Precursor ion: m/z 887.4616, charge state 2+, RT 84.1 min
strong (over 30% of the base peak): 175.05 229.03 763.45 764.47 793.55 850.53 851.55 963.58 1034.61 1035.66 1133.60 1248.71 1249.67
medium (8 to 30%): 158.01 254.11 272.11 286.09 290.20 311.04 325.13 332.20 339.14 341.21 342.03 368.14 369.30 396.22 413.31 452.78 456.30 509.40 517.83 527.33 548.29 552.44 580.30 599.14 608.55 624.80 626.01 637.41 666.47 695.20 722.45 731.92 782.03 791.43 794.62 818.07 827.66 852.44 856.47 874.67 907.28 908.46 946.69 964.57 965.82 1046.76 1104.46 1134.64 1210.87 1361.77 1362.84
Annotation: 175.05 -> y1 | 290.20 -> y2 | 396.22 -> b5-NH3 | 413.31 -> b5 | 509.40 -> b6-NH3 | 517.83 -> y10++ | 624.80 -> y12++ | 666.47 -> y6 | 722.45 -> b8-H2O | 763.45 -> y7 | 793.55 -> b9-H2O | 794.62 -> b9-H2O isotope | 850.53 -> y8 | 963.58 -> y9 | 964.57 -> y9 isotope | 1034.61 -> y10 | 1035.66 -> y10 isotope | 1133.60 -> y11 | 1134.64 -> y11 isotope | 1248.71 -> y12 | 1249.67 -> y12 isotope | 1361.77 -> y13 | 1362.84 -> y13 isotope
Best hit: GQGGLLDVALSPSFAADR - almost certain
Theoretical neutral mass: 1772.9057 Da; Share of listed intensity explained: 50%; Cleavages seen: 10 of 17; Measured neutral mass: 1772.909 Da

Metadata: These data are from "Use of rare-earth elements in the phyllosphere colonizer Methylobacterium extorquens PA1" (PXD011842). The specimen is from Methylorubrum extorquens PA1. The digest was prepared with trypsin. Instrument: Orbitrap Fusion (fragmentation by HCD). Fragments were measured at unit resolution, so match them within 0.5 m/z.